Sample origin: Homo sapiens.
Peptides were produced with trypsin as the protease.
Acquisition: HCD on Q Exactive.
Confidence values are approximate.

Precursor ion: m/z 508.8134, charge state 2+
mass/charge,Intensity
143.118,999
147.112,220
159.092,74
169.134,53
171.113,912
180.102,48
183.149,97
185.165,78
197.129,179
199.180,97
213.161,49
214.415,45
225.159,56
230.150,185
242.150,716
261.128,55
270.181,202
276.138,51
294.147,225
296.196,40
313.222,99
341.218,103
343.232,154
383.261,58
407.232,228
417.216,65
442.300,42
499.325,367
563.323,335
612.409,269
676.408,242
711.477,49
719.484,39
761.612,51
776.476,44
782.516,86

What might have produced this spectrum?
GLAVIGVLM(ox)K - almost certain, 99%

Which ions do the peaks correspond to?
a2: 143.118
y1: 147.112
b2: 171.113
int. VI-CO: 185.165
int. VI: 213.161
y2-CH4SO: 230.150
b3: 242.150
int. LM(ox): 261.128
int. VIG: 270.181
y2-H2O: 276.138
y2: 294.147
a4: 313.222
b4: 341.218
y3-CH4SO: 343.232
y3: 407.232
int. GVLM(ox): 417.216
y4-CH4SO: 442.300
y5-CH4SO: 499.325
y5: 563.323
y6-CH4SO: 612.409
y6: 676.408
y7-CH4SO: 711.477
y8-CH4SO: 782.516

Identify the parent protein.
Carbonic anhydrase 1 (CA1, P00915), residues 141 to 150.